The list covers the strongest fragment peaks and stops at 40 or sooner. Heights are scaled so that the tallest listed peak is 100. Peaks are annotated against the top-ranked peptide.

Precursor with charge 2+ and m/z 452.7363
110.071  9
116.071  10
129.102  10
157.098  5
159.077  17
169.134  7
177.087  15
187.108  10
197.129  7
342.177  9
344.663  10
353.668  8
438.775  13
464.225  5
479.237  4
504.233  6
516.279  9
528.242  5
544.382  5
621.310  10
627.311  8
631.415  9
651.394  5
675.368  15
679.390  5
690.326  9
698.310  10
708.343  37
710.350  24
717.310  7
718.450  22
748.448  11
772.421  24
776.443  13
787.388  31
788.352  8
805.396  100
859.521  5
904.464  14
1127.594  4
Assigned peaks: 110.071 [imm H], 159.077 [int SA], 169.134 [a2], 187.108 [y2-H2O], 197.129 [b2], 342.177 [y3], 464.225 [int PSAAH], 479.237 [y4], 621.310 [y6], 690.326 [y7-H2O], 708.343 [y7], 787.388 [b8], 805.396 [y8], 904.464 [prec]
Likeliest peptide: VPSAAHHSV
Confidence in the match: 0.99
Competing matches: none
Molecular formula: C39H61N13O12; Backbone bonds with an ion: 6 of 8; From protein: mRNA-decapping enzyme 1A (DCP1A, Q9NPI6); Position in protein: 276-284; Species: Homo sapiens; Observed mass: 903.458 Da; Order not shown by the fragments: H7-S8

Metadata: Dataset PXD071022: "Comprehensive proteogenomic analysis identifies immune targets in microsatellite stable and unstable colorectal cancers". The sample was sourced from Homo sapiens. Experimental condition: material: primary tumor tissue (colon); clinical group: colorectal adenocarcinoma; extract: HLA class I peptides (W6/32 immunoprecipitation). No protease was added before measurement. Note that the instrument was Orbitrap Ascend.